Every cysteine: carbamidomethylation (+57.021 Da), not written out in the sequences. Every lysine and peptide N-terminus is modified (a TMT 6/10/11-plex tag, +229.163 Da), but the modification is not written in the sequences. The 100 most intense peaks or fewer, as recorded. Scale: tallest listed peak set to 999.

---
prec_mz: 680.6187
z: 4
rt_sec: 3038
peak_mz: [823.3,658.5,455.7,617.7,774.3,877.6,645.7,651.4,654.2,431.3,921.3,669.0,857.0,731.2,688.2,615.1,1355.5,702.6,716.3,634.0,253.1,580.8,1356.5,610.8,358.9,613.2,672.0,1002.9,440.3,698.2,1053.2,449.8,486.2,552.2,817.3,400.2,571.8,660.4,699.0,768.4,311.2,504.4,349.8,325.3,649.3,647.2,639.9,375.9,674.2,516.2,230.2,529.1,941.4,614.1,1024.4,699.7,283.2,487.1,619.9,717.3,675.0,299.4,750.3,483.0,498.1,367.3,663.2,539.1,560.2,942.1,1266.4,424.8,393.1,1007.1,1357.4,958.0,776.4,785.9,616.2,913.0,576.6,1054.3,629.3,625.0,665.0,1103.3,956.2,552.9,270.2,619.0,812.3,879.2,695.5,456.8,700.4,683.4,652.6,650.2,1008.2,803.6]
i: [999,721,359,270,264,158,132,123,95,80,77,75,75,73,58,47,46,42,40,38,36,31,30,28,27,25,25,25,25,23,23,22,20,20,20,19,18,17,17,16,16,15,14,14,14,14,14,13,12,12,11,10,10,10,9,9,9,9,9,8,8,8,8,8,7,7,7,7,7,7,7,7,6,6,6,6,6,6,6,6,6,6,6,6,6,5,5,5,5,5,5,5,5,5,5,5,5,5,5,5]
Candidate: QASVTYQKPDKQEEFYA
Estimated confidence: high, 99%
Molecular formula: C115[13C]12H194N25[15N]3O37; Calculated monoisotopic mass: 2718.4473 Da; Matched intensity: 60%; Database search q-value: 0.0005; Protein match: Syndecan-3 (Sdc3, Q64519); Location: 426-442; Species: Mus musculus; Neutral mass: 2718.446 Da
Annotation: 823.3 b15^3, 658.5 y5, 774.3 b14^3, 877.6 b16^3, 645.7 b11^3, 431.3 b6-H2O^2, 921.3 y11^2, 857.0 y10^2, 615.1 b4, 1355.5 y9, 702.6 y13^3, 716.3 b5, 253.1 y2, 1356.5 y9+i, 1002.9 y12^2, 698.2 b5-H2O, 1053.2 y13^2, 717.3 b5+i, 616.2 b4+i

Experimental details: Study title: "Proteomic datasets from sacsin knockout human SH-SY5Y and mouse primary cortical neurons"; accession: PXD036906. The sample originates from Mus musculus. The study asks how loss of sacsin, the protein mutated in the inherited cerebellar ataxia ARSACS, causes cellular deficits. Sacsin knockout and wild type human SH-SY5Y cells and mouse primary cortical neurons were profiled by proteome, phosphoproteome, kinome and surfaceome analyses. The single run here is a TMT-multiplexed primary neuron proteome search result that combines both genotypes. Proteins were proteolysed with trypsin. Fragmentation technique: CID. Fragment masses are of low resolution, good to about 0.5 m/z.